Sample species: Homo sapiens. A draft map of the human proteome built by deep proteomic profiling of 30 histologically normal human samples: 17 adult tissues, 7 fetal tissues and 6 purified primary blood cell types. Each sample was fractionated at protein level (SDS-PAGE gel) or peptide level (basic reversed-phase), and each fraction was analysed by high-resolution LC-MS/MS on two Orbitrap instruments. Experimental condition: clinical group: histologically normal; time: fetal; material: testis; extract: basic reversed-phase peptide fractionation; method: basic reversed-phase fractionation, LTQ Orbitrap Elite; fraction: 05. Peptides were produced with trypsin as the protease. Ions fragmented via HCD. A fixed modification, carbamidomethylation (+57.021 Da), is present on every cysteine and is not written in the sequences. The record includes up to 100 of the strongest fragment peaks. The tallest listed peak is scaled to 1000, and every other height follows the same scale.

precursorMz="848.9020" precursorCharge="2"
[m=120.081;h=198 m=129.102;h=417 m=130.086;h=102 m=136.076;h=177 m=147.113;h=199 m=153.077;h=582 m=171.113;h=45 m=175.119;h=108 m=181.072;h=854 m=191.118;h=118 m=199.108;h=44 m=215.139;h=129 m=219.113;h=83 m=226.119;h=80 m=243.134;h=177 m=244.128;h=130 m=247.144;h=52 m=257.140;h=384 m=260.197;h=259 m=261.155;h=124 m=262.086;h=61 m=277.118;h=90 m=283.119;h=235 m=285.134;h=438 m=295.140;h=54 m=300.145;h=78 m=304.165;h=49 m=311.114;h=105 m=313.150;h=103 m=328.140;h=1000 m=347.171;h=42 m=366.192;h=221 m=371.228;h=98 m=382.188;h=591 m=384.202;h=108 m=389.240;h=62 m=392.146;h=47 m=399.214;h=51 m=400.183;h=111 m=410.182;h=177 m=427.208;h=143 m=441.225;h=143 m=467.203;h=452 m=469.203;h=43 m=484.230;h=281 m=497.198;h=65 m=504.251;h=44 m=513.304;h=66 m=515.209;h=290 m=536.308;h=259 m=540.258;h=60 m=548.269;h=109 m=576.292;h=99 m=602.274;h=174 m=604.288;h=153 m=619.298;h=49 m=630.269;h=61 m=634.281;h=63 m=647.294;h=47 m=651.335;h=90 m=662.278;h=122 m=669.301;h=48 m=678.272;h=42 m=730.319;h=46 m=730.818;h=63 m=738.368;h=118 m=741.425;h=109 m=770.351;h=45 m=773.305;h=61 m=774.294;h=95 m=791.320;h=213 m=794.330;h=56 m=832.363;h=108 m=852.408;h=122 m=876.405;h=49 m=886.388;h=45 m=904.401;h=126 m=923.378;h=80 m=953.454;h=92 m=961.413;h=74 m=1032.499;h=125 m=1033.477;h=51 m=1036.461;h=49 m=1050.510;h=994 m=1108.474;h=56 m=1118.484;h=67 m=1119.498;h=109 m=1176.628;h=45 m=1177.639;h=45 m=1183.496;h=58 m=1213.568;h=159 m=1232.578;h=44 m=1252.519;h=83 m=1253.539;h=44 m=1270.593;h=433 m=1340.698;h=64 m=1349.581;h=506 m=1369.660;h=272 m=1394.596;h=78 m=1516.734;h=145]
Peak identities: 147.113: y1+, 260.197: y2+, 389.240: y3+, 536.308: y4+, 651.335: y5+, 738.368: y6+, 852.408: y7+, 953.454: y8+, 1050.510: y9+, 1213.568: y10+, 1270.593: y11+, 1369.660: y12+, 1516.734: y13+, 181.072: b1+, 328.140: b2+, 427.208: b3+, 484.230: b4+, 647.294: b5+, 129.102: y1-H2O+, 130.086: y1-NH3+, 371.228: y3-H2O+, 1032.499: y9-H2O+, 1033.477: y9-NH3+, 153.077: a1+, 300.145: a2+, 399.214: a3+, 619.298: a5+, 171.113: PT-CO internal, 199.108: PT internal, 215.139: EL-CO internal, 243.134: EL internal, 247.144: FV internal, 277.118: FE internal, 295.140: PTN-H2O internal, 304.165: FVG internal, 313.150: PTN internal, 392.146: DFE internal, 400.183: PTNS internal, 515.209: PTNSD internal, 662.278: PTNSDF internal, 120.081: imm. F, 136.076: imm. Y
Best candidate: (carb)-HFVGYPTNSDFELK (almost certain, 99%)
Mods: carbamylation on the N-terminus
Chemical formula: C78H109N19O24
Precursor error: +0.1 ppm
Share of listed intensity explained: 55%
Cleavages seen: 13 of 13
Precursor neutral mass: 1695.789 Da